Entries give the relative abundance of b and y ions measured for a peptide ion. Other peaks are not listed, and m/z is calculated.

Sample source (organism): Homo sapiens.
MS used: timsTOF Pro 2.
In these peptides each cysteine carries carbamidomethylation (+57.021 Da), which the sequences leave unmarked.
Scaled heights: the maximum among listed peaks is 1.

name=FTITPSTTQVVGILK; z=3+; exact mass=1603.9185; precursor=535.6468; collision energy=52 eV
"ProductMz","I(rel)","annotation"
"187.14","1.00","y3++"
"249.12","0.66","b2"
"260.20","0.66","y2"
"529.37","0.65","y5"
"430.30","0.64","y4"
"628.44","0.61","y6"
"748.39","0.44","b7"
"463.26","0.36","b4"
"756.50","0.36","y7"
"647.34","0.31","b6"

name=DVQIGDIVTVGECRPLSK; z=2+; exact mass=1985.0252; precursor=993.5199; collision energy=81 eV
"ProductMz","I(rel)","annotation"
"444.28","1.00","y4"
"946.48","1.00","y8"
"628.29","0.72","b6"
"343.16","0.70","b3"
"1146.59","0.66","y10"
"1045.55","0.65","y9"
"1245.66","0.62","y11"
"456.25","0.53","b4"
"215.10","0.49","b2"
"513.27","0.48","b5"
"600.38","0.41","y5"
"1542.76","0.40","b14"
"889.46","0.39","y7"
"1473.77","0.37","y13"
"1771.94","0.37","y16"
"234.14","0.36","y2"
"347.23","0.36","y3"
"1530.79","0.34","y14"
"760.41","0.26","y6"
"1643.88","0.25","y15"
"741.38","0.22","b7"
"941.49","0.20","b9"
"1752.89","0.10","b16"
"1358.75","0.09","y12"
"840.45","0.05","b8"

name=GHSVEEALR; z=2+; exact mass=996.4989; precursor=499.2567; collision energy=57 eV
"ProductMz","I(rel)","annotation"
"359.24","1.00","y3"
"288.20","0.65","y2"
"617.33","0.63","y5"
"175.12","0.56","y1"
"195.09","0.53","b2"
"488.28","0.42","y4"
"716.39","0.35","y6"
"803.43","0.27","y7"
"510.23","0.15","b5"

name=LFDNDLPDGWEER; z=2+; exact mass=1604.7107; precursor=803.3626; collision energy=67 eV
"ProductMz","I(rel)","annotation"
"888.38","1.00","y7"
"676.30","0.44","y5"
"433.20","0.37","y3"
"304.16","0.30","y2"
"718.34","0.28","b6"
"1230.54","0.27","y10"
"261.16","0.27","b2"
"791.33","0.24","y6"
"1001.47","0.22","y8"
"1116.50","0.19","y9"
"1492.63","0.15","y12"
"605.26","0.11","b5"
"619.28","0.10","y4"
"1345.57","0.05","y11"
"376.19","0.04","b3"

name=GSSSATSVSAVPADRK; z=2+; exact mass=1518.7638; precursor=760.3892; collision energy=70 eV
"ProductMz","I(rel)","annotation"
"303.21","1.00","y2"
"418.24","0.59","y3"
"843.47","0.59","y8"
"942.54","0.59","y9"
"1130.62","0.51","y11"
"685.40","0.47","y6"
"1029.57","0.32","y10"
"586.33","0.28","y5"

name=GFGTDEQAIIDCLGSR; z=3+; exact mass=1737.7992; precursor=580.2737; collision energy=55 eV
"ProductMz","I(rel)","annotation"
"592.29","1.00","y5"
"354.16","0.76","y6++"
"262.15","0.73","y2"
"820.40","0.67","y7"
"205.10","0.65","b2"
"478.19","0.61","b5"
"319.17","0.49","y3"
"607.24","0.47","b6"
"806.33","0.45","b8"
"707.31","0.44","y6"
"175.12","0.40","y1"
"933.48","0.40","y8"
"1004.52","0.40","y9"
"919.42","0.34","b9"
"735.29","0.27","b7"
"432.26","0.17","y4"
"262.12","0.14","b3"
"1132.58","0.07","y10"
"363.17","0.06","b4"

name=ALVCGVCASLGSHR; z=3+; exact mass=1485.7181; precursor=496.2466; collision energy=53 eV
"ProductMz","I(rel)","annotation"
"456.23","1.00","y4"
"175.12","0.94","y1"
"656.35","0.83","y6"
"727.38","0.75","y7"
"284.20","0.66","b3"
"399.21","0.50","y3"
"312.18","0.50","y2"
"185.13","0.40","b2"
"569.32","0.40","y5"
"887.42","0.38","y8"
"444.23","0.34","b4"
"600.32","0.34","b6"
"1043.51","0.33","y10"
"1203.54","0.19","y11"

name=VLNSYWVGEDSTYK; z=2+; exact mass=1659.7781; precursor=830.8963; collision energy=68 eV
"ProductMz","I(rel)","annotation"
"799.35","1.00","y7"
"898.42","0.74","y8"
"310.18","0.62","y2"
"1084.49","0.62","y9"
"498.26","0.38","y4"
"1448.63","0.34","y12"
"577.30","0.25","b5"
"213.16","0.24","b2"
"1334.59","0.23","y11"
"1250.57","0.23","b11"
"327.20","0.22","b3"
"1247.56","0.21","y10"
"763.38","0.20","b6"
"613.28","0.18","y5"
"414.23","0.17","b4"
"862.45","0.15","b7"
"1561.72","0.15","y13"
"411.22","0.12","y3"
"742.33","0.11","y6"

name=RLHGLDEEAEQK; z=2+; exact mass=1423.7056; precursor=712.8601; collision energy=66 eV
"ProductMz","I(rel)","annotation"
"464.27","1.00","b4"
"692.38","0.75","b6"
"407.25","0.73","b3"
"270.19","0.64","b2"
"961.45","0.58","y8"
"1021.51","0.54","b9"
"950.47","0.52","b8"
"404.21","0.51","y3"
"577.36","0.44","b5"
"821.43","0.43","b7"
"604.29","0.42","y5"
"733.34","0.39","y6"
"1150.55","0.29","b10"
"1278.61","0.27","b11"
"1268.61","0.24","y11"
"475.25","0.21","y4"
"275.17","0.16","y2"

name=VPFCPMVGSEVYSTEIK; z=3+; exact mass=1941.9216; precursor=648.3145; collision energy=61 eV
"ProductMz","I(rel)","annotation"
"732.32","1.00","b6"
"504.23","0.59","b4"
"260.20","0.48","y2"
"831.39","0.45","b7"
"577.32","0.41","y5"
"968.49","0.40","y8"
"839.45","0.39","y7"
"1112.55","0.31","y10"
"740.38","0.30","y6"
"490.29","0.22","y4"
"344.20","0.19","b3"
"601.28","0.11","b5"
"975.44","0.11","b9"
"1104.49","0.11","b10"
"1055.53","0.05","y9"

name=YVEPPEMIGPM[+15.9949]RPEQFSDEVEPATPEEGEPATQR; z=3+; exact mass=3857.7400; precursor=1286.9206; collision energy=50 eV
"ProductMz","I(rel)","annotation"
"1113.52","1.00","y10"
"572.32","0.93","y5"
"1113.53","0.75","b10"
"1382.65","0.67","y13"
"846.37","0.54","b7"
"691.83","0.53","y13++"
"392.18","0.47","b3"
"557.26","0.44","y10++"
"1016.46","0.44","y9"
"756.35","0.43","y14++"
"1450.65","0.42","y26++"
"1044.97","0.41","y19++"
"1637.24","0.41","y29++"
"1511.70","0.40","y14"
"175.12","0.38","y1"
"959.45","0.34","b16++"
"1507.20","0.32","y27++"
"701.36","0.31","y6"
"1373.62","0.31","b24++"
"959.45","0.30","b8"
"1422.15","0.30","b25++"
"1685.76","0.30","y30++"
"1285.60","0.28","y12"
"1734.29","0.27","y31++"
"303.18","0.26","y2"
"1692.75","0.26","b30++"
"758.38","0.26","y7"
"1174.53","0.26","b20++"
"1214.56","0.26","y11"
"263.14","0.25","b2"
"715.33","0.25","b6"
"1422.14","0.25","y25++"
"1513.72","0.25","b13"
"1739.81","0.25","y16"
"885.91","0.24","b15++"
"586.29","0.22","b5"
"607.79","0.22","y11++"
"1060.48","0.22","b18++"
"1300.10","0.22","y23++"
"1798.81","0.22","y32++"
"489.23","0.21","b4"
"1016.48","0.21","b9"
"887.42","0.20","y8"
"1239.05","0.20","b21++"
"1373.62","0.20","y24++"
"1109.00","0.19","y20++"
"1572.72","0.17","y28++"
"1854.84","0.17","y17"
"1941.87","0.11","y18"
"643.30","0.10","y12++"
"1610.77","0.10","y15"
"1287.58","0.09","b22++"
"1770.82","0.06","b15"
"475.26","0.05","y4"
"1416.67","0.04","b12"
"1917.89","0.04","b16"

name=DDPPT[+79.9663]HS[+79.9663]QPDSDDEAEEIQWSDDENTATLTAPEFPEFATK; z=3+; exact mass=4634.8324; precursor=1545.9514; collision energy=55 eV
"ProductMz","I(rel)","annotation"
"1065.53","1.00","y9"
"466.27","0.82","y4"
"1135.35","0.74","b9"
"692.36","0.69","y6"
"1136.56","0.60","y10"
"1522.78","0.60","y14"
"1866.91","0.60","y17"
"1737.87","0.44","y16"
"839.43","0.41","y7"
"1350.69","0.38","y12"
"1623.83","0.36","y15"
"968.47","0.33","y8"
"1451.74","0.28","y13"
"595.31","0.27","y5"
"1237.61","0.27","y11"
"147.11","0.09","y1"

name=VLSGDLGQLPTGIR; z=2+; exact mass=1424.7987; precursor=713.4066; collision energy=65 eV
"ProductMz","I(rel)","annotation"
"841.49","1.00","y8"
"543.32","0.97","y5"
"1213.65","0.67","y12"
"954.57","0.39","y9"
"656.41","0.34","y6"
"1126.62","0.28","y11"
"784.47","0.26","y7"
"472.24","0.19","b5"
"213.16","0.18","b2"
"1069.60","0.18","y10"
"175.12","0.15","y1"
"288.20","0.14","y2"
"446.27","0.10","y4"
"345.22","0.10","y3"
"585.32","0.09","b6"
"642.35","0.07","b7"
"300.19","0.05","b3"
"1326.74","0.05","y13"
"357.21","0.04","b4"

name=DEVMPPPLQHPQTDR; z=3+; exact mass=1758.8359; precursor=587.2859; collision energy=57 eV
"ProductMz","I(rel)","annotation"
"260.13","1.00","y4++"
"643.34","0.99","y11++"
"308.66","0.98","y5++"
"245.08","0.87","b2"
"753.36","0.81","y6"
"344.15","0.62","b3"
"594.81","0.62","y10++"
"1091.56","0.57","y9"
"616.30","0.55","y5"
"881.42","0.47","y7"
"391.19","0.46","y3"
"879.43","0.41","b8"
"1188.61","0.34","y10"
"994.51","0.26","y8"
"519.25","0.12","y4"